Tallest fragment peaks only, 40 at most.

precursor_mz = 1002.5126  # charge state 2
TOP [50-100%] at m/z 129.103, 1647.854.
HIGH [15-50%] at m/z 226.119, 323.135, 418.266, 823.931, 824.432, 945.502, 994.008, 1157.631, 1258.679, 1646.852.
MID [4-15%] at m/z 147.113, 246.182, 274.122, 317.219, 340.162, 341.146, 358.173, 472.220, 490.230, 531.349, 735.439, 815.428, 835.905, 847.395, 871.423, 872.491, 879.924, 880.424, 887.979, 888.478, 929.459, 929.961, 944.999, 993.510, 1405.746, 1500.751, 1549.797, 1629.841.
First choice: DNKPGSFTPTSHGFLTAVK, 99%
Modifications: none
Chemical formula: C90H138N24O28
Calculated monoisotopic mass: 2003.0112 Da
Mass error: -0.3 ppm
Source protein: Uncharacterized protein LOC116294986 (LOC116294986, A0A6P8HTI4)
Position in protein: 44-62
Precursor neutral mass: 2003.011 Da
Order not shown by the fragments: G5-S6, P9-S11, G13-F14
Ion assignments: y1 147.113, y2 246.182, y3 317.219, y4 418.266, y5 531.349, y7 735.439, y8 872.491, y11 1157.631, y12 1258.679, y13 1405.746, y15 1549.797, y16 1646.852, y16^2+ 823.931, y17^2+ 887.979, y18^2+ 944.999, b3 358.173, b8 847.395, b17^2+ 879.924, b18^2+ 929.459, y1-18 129.103, b3-18 340.162, b3-17 341.146, p-18^2+ 993.510, p-17^2+ 994.008, int. PGSFT 490.230, y16^2+ isotope 824.432, b17^2+ isotope 880.424, y17^2+ isotope 888.478, b18^2+ isotope 929.961, y18^2+ isotope 945.502, y16 isotope 1647.854

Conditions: Sampled organism(s): Actinia fragacea. Sample conditions: extract: SDT buffer protein extract, trypsin digest. Proteins were proteolysed with trypsin. The fragmentation method was HCD, and the measurements were made on Q Exactive HF.